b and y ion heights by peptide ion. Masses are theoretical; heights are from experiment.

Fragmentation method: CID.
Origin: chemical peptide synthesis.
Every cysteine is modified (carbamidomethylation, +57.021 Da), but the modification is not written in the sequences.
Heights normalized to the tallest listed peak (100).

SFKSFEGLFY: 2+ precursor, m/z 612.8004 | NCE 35
182.08 (9) y1
235.11 (4) b2
329.15 (95) y2
363.20 (7) b3
363.68 (2) b6(2+)
442.23 (6) y3
448.73 (3) b8(2+)
450.23 (3) b4
499.26 (17) y4
522.26 (34) b9(2+)
569.28 (2) y9(2+)
597.30 (7) b5
628.30 (5) y5
726.35 (28) b6
775.37 (2) y6
783.37 (3) b7
862.40 (11) y7
896.45 (100) b8
990.49 (18) y8
1043.52 (45) b9

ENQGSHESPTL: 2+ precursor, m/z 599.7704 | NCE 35
233.15 (10) y2
244.09 (6) b2
327.14 (3) b6(2+)
330.20 (100) y3
342.17 (3) y6(2+)
372.15 (7) b3
385.69 (3) y7(2+)
391.66 (3) b7(2+)
414.20 (3) y8(2+)
417.23 (16) y4
429.17 (4) b4
435.17 (12) b8(2+)
478.23 (10) y9(2+)
483.70 (10) b9(2+)
516.20 (48) b5
534.22 (60) b10(2+)
535.25 (22) y10(2+)
546.28 (9) y5
653.26 (5) b6
683.34 (6) y6
770.37 (7) y7
782.31 (15) b7
827.39 (37) y8
869.34 (93) b8
955.45 (7) y9
966.39 (3) b9
1067.44 (4) b10

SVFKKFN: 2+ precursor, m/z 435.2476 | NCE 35
133.06 (2) y1
187.11 (28) b2
280.13 (5) y2
334.18 (25) b3
342.20 (100) y5(2+)
369.22 (3) b6(2+)
391.73 (12) y6(2+)
408.22 (12) y3
462.27 (1) b4
536.32 (19) y4
590.37 (5) b5
683.39 (79) y5
737.43 (7) b6

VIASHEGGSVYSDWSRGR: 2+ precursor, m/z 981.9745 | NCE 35
388.24 (1) y3
419.71 (1) b9(2+)
475.27 (1) y4
508.29 (4) b5
563.28 (3) y9(2+)
637.33 (20) b6
651.80 (7) b13(2+)
661.35 (91) y5
663.81 (8) y12(2+)
694.35 (5) b7
728.33 (3) y13(2+)
751.37 (5) b8
776.38 (3) y6
788.36 (7) b15(2+)
796.86 (8) y14(2+)
838.41 (4) b9
840.38 (11) y15(2+)
863.41 (4) y7
866.41 (4) b16(2+)
875.90 (11) y16(2+)
894.92 (6) b17(2+)
932.44 (9) y17(2+)
937.47 (18) b10
1026.48 (4) y8
1100.54 (12) b11
1125.54 (2) y9
1187.57 (3) b12
1212.58 (2) y10
1269.60 (3) y11
1302.60 (100) b13
1326.62 (22) y12
1455.66 (3) y13
1488.68 (4) b14
1575.71 (3) b15
1592.72 (1) y14
1731.81 (5) b16
1788.83 (4) b17

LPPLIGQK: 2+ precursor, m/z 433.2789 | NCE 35
211.14 (25) b2
328.21 (13) y6(2+)
332.19 (3) y3
376.74 (64) y7(2+)
421.28 (1) b4
445.28 (2) y4
534.36 (3) b5
558.36 (1) y5
655.41 (100) y6
719.45 (1) b7
752.47 (4) y7

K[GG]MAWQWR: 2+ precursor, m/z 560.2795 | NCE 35
175.12 (5) y1
316.15 (2) b4(2+)
361.20 (26) y2
373.69 (3) y5(2+)
374.19 (25) b2
439.21 (3) y6(2+)
445.22 (33) b3
473.22 (1) b6(2+)
489.26 (28) y3
631.30 (17) b4
675.34 (51) y4
746.37 (100) y5
759.36 (14) b5
877.41 (13) y6
945.44 (9) b6

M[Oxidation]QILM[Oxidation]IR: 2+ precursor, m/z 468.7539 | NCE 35
175.12 (6) y1
276.10 (41) b2
288.20 (14) y2
331.21 (1) y5(2+)
389.19 (49) b3
435.24 (21) y3
502.27 (7) b4
548.32 (100) y4
649.30 (7) b5
661.41 (81) y5
762.39 (6) b6
789.47 (5) y6

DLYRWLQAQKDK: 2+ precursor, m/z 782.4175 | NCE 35
262.14 (6) y2
390.23 (5) y3
518.29 (3) y4
523.77 (3) b8(2+)
548.28 (6) b4
586.83 (3) y9(2+)
587.80 (2) b9(2+)
589.33 (13) y5
651.85 (11) b10(2+)
668.36 (6) y10(2+)
709.36 (100) b11(2+)
717.39 (12) y6
724.90 (60) y11(2+)
734.36 (10) b5
830.47 (5) y7
847.45 (23) b6
975.50 (33) b7
1016.55 (7) y8
1046.54 (22) b8
1172.65 (2) y9
1174.60 (33) b9
1302.70 (14) b10
1417.72 (6) b11

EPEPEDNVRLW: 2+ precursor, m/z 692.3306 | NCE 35
205.10 (11) y1
227.10 (4) b2
318.18 (24) y2
344.20 (2) y5(2+)
356.15 (5) b3
466.24 (4) y7(2+)
474.28 (63) y3
514.76 (100) y8(2+)
533.74 (4) b9(2+)
573.35 (14) y4
579.28 (10) y9(2+)
582.24 (7) b5
590.29 (19) b10(2+)
687.39 (6) y5
802.42 (21) y6
811.31 (1) b7
910.38 (3) b8
931.46 (4) y7
1028.52 (16) y8
1157.56 (2) y9
1179.56 (5) b10

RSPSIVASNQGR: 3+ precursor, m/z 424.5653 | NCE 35
171.10 (1) b3(2+)
175.12 (4) y1
232.14 (6) y2
237.62 (3) y4(2+)
244.14 (4) b2
271.16 (4) b5(2+)
281.14 (9) y5(2+)
316.66 (21) y6(2+)
320.69 (49) b6(2+)
341.19 (3) b3
356.21 (100) b7(2+)
360.20 (10) y3
366.19 (22) y7(2+)
399.73 (54) b8(2+)
428.23 (3) b4
456.75 (6) b9(2+)
474.24 (48) y4
514.78 (28) y10(2+)
520.78 (21) b10(2+)
541.31 (40) b5
549.29 (4) b11(2+)
558.29 (4) y11(2+)
561.27 (63) y5
632.31 (24) y6
640.38 (28) b6
711.41 (6) b7

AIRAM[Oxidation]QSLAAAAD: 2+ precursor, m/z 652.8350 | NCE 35
205.08 (15) y2
276.12 (7) y3
347.16 (10) y4
479.76 (5) b9(2+)
515.28 (24) b10(2+)
550.80 (29) b11(2+)
559.30 (5) b5
560.77 (71) y11(2+)
586.32 (22) b12(2+)
617.32 (20) y12(2+)
618.31 (12) y7
746.37 (2) y8
774.39 (2) b7
958.51 (41) b9
1029.55 (41) b10
1100.59 (100) b11
1120.54 (22) y11

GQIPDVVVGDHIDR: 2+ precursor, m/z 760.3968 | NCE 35
290.15 (1) y2
299.17 (4) b3
505.27 (3) y9(2+)
511.25 (1) b5
540.29 (7) y4
610.32 (4) b6
611.31 (100) y11(2+)
655.32 (3) y5
667.86 (23) y12(2+)
709.39 (6) b7
712.34 (18) y6
808.46 (6) b8
811.41 (14) y7
910.47 (10) y8
980.50 (1) b10
1009.54 (5) y9
1124.57 (2) y10
1221.62 (35) y11
1230.65 (1) b12
1345.67 (2) b13

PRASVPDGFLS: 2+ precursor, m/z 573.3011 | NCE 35
219.13 (6) y2
254.16 (1) b2
390.70 (2) b8(2+)
412.23 (3) b4
423.22 (2) y4
464.24 (44) b9(2+)
511.30 (58) b5
520.78 (100) b10(2+)
524.77 (1) y10(2+)
538.25 (6) y5
608.35 (2) b6
635.30 (28) y6
723.38 (11) b7
734.37 (3) y7
780.40 (7) b8
892.44 (2) y9
927.47 (47) b9
1040.55 (2) b10

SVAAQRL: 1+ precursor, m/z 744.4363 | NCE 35
258.14 (21) b3
288.20 (8) y2
329.18 (21) b4
416.26 (9) y3
457.24 (14) b5
487.30 (9) y4
558.34 (13) y5
613.34 (100) b6
657.40 (6) y6